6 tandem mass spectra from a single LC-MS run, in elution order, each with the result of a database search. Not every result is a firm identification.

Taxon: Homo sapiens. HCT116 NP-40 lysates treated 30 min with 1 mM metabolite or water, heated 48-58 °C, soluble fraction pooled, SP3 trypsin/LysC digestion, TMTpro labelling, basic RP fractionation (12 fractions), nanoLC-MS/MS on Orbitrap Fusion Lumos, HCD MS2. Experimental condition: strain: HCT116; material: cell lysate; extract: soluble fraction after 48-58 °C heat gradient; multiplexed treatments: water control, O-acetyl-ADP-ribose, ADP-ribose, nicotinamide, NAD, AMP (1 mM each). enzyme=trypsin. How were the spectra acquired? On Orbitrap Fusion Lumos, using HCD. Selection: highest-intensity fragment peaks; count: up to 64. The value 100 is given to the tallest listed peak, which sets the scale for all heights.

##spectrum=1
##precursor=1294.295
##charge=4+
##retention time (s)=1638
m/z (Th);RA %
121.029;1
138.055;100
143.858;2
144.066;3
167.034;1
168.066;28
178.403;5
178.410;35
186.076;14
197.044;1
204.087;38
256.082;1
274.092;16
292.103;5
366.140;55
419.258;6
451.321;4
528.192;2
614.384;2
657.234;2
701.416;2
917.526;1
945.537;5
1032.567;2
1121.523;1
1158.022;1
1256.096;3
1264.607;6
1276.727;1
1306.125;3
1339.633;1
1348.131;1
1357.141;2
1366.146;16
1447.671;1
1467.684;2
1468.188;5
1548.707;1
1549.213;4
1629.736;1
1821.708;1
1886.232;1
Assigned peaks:
- 451.32: y1 +K(tmtpro)
- 614.38: y2 +Y
- 701.42: y3 +S
- 945.54: y5 +PF
- 1032.57: y6 +S
- 419.26: b1 +(tmtpro)-N
- 1121.52: b7
- 138.06: ox HexNAc fragment
- 144.07: ox HexNAc fragment
- 168.07: ox HexNAc-2H2O
- 186.08: ox HexNAc-H2O
- 204.09: ox HexNAc
- 274.09: ox NeuAc-H2O
- 292.10: ox NeuAc
- 366.14: ox HexHexNAc
- 528.19: ox Hex2HexNAc
- 657.23: ox HexHexNAcNeuAc
- 1264.61: Y0²⁺
- 1366.15: Y1²⁺
- 1467.68: Y2²⁺
- 1548.71: Y3²⁺
- 1629.74: Y4²⁺
- 1468.19: Y2²⁺ M+1
- 1549.21: Y3²⁺ M+1
Candidate peptides:
  (tmtpro)-NPC(cam)TSEQN(HexNAc6Hex7NeuAc1)C(cam)TSPFSYK(tmtpro) via the M+2 peak [probable, 90%]

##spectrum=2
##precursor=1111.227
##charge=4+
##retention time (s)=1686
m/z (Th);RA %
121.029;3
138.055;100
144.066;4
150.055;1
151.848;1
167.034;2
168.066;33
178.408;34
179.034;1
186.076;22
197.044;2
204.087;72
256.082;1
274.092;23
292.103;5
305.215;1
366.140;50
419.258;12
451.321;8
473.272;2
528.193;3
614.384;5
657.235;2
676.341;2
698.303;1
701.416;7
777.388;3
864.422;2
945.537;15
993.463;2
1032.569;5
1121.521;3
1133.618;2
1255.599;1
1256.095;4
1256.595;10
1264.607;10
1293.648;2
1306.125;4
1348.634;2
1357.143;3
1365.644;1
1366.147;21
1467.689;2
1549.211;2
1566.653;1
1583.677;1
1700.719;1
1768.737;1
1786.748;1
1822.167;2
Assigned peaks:
- 451.32: y1 +K(tmtpro)
- 614.38: y2 +Y
- 701.42: y3 +S
- 945.54: y5 +PF
- 473.27: y5²⁺
- 1032.57: y6 +S
- 1133.62: y7 +T
- 1293.65: y8 +C(cam)
- 419.26: b1 +(tmtpro)-N
- 676.34: b3 +PC(cam)
- 777.39: b4 +T
- 864.42: b5 +S
- 993.46: b6 +E
- 1121.52: b7 +Q
- 1583.68: b11
- 1566.65: b11-NH3
- 138.06: ox HexNAc fragment
- 144.07: ox HexNAc fragment
- 168.07: ox HexNAc-2H2O
- 186.08: ox HexNAc-H2O
- 204.09: ox HexNAc
- 274.09: ox NeuAc-H2O
- 292.10: ox NeuAc
- 366.14: ox HexHexNAc
- 528.19: ox Hex2HexNAc
- 657.24: ox HexHexNAcNeuAc
- 1264.61: Y0²⁺
- 1366.15: Y1²⁺
- 1467.69: Y2²⁺
- 305.22: tag ion
Candidate peptides:
  (tmtpro)-NPC(cam)TSEQN(HexNAc4Hex5NeuAc1)C(cam)TSPFSYK(tmtpro) [probable, 90%]

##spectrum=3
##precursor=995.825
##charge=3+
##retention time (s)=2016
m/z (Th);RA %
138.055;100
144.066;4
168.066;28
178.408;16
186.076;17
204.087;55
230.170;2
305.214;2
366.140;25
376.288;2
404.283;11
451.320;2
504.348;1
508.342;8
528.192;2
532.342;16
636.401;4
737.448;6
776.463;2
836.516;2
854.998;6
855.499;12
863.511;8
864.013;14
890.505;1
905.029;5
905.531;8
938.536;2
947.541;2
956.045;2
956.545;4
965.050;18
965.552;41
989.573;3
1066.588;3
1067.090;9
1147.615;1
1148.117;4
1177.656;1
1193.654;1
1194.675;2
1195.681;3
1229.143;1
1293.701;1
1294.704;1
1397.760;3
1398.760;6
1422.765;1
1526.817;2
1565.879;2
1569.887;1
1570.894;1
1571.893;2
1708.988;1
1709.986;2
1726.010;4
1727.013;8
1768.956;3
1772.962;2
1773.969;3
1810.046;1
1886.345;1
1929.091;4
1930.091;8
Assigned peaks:
- 451.32: y1 +K(tmtpro)
- 508.34: y2 +G
- 636.40: y3 +Q
- 737.45: y4 +T
- 836.52: y5 +V
- 1194.68: y8 +PFN
- 404.28: b1 +(tmtpro)-V
- 532.34: b2 +Q
- 776.46: b4 +PF
- 890.51: b5 +N
- 989.57: b6 +V
- 1177.66: y8-NH3
- 376.29: a1
- 504.35: a2
- 138.06: ox HexNAc fragment
- 144.07: ox HexNAc fragment
- 168.07: ox HexNAc-2H2O
- 186.08: ox HexNAc-H2O
- 204.09: ox HexNAc
- 366.14: ox HexHexNAc
- 528.19: ox Hex2HexNAc
- 863.51: Y0²⁺
- 965.05: Y1²⁺
- 1066.59: Y2²⁺
- 1147.62: Y3²⁺
- 1726.01: Y0
- 1929.09: Y1
- 305.21: tag ion
- 864.01: Y0²⁺ M+1
- 965.55: Y1²⁺ M+1
- 1067.09: Y2²⁺ M+1
- 1148.12: Y3²⁺ M+1
- 1195.68: y8 M+1
- 1727.01: Y0 M+1
- 1930.09: Y1 M+1
Candidate peptides:
  (tmtpro)-VQPFN(HexNAc3Hex4)VTQGK(tmtpro) via the M+2 peak [probable, 90%]

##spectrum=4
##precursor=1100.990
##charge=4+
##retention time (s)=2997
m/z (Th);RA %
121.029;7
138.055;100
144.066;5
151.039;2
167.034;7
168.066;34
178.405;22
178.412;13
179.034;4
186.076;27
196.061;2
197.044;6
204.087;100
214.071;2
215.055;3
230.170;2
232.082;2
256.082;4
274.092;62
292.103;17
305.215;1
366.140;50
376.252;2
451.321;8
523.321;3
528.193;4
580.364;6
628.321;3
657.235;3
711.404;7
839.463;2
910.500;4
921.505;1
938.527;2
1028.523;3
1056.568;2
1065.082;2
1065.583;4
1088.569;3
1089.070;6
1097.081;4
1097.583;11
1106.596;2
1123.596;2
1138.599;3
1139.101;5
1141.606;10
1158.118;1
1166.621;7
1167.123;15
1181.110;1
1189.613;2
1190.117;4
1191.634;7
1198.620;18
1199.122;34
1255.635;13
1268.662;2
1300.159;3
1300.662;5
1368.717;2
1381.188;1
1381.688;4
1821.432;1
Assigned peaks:
- 451.32: y1 +K(tmtpro)
- 580.36: y2 +E
- 711.40: y3 +M
- 839.46: y4 +Q
- 910.50: y5 +A
- 1255.64: y8 +PTM(ox)
- 628.32: y8²⁺
- 1368.72: y9 +L
- 376.25: b1 +(tmtpro)-A
- 523.32: b2 +F
- 938.53: b6
- 1191.63: y8-CH4SO
- 921.51: b6-NH3
- 138.06: ox HexNAc fragment
- 144.07: ox HexNAc fragment
- 168.07: ox HexNAc-2H2O
- 186.08: ox HexNAc-H2O
- 204.09: ox HexNAc
- 274.09: ox NeuAc-H2O
- 292.10: ox NeuAc
- 366.14: ox HexHexNAc
- 528.19: ox Hex2HexNAc
- 657.24: ox HexHexNAcNeuAc
- 1097.08: Y0²⁺
- 1198.62: Y1²⁺
- 1300.16: Y2²⁺
- 1381.19: Y3²⁺
- 305.22: tag ion
- 1097.58: Y0²⁺ M+1
- 1199.12: Y1²⁺ M+1
- 1300.66: Y2²⁺ M+1
- 1381.69: Y3²⁺ M+1
Candidate peptides:
  (tmtpro)-AFNSTLPTM(ox)AQMEK(tmtpro) with an N-glycan of about 2206 Da, composition not settled, taking the precursor as the M+2 isotope peak [probable, 90%]

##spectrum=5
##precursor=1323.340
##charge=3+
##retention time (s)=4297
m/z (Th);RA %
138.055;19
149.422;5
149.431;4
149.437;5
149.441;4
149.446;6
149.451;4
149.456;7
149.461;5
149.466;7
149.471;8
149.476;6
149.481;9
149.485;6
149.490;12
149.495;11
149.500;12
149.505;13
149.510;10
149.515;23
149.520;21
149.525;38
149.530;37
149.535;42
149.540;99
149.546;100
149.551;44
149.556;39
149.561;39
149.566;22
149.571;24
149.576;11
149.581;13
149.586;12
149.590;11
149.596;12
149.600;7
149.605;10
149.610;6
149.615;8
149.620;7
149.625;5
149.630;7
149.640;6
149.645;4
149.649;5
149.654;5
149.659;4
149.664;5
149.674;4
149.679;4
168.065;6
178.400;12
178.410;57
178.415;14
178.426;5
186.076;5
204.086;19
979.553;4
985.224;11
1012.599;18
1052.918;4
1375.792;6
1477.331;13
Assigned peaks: no ion series assigned
Candidate peptides: no confident match

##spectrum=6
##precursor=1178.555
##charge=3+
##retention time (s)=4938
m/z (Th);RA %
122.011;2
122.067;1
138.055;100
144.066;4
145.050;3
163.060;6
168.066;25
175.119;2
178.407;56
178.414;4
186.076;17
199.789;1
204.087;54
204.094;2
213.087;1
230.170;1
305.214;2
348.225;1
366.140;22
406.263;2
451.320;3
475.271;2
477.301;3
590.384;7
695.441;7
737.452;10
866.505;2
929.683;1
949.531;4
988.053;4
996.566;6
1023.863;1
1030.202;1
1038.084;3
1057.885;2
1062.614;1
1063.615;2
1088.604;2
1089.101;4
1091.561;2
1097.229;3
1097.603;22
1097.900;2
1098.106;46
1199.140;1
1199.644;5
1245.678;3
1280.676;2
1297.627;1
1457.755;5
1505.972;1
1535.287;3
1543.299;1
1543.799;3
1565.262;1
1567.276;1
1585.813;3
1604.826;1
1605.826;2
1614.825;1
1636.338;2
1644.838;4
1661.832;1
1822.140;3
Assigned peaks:
- 175.12: y1 +R
- 406.26: b1 +(tmtpro)-T
- 477.30: b2 +A
- 590.38: b3 +L
- 737.45: b4 +F
- 949.53: b6 +PD
- 1062.61: b7 +L
- 138.06: ox HexNAc fragment
- 144.07: ox HexNAc fragment
- 168.07: ox HexNAc-2H2O
- 186.08: ox HexNAc-H2O
- 204.09: ox HexNAc
- 366.14: ox HexHexNAc
- 1097.60: Y1²⁺
- 1199.14: Y2²⁺
- 213.09: int. PD
- 305.21: tag ion
- 1063.62: b7 M+1
- 1098.11: Y1²⁺ M+1
- 1199.64: Y2²⁺ M+1
Candidate peptides:
  (tmtpro)-TALFPDLLAQGN(HexNAc2Hex7)ASLR via the M+2 peak [probable, 90%]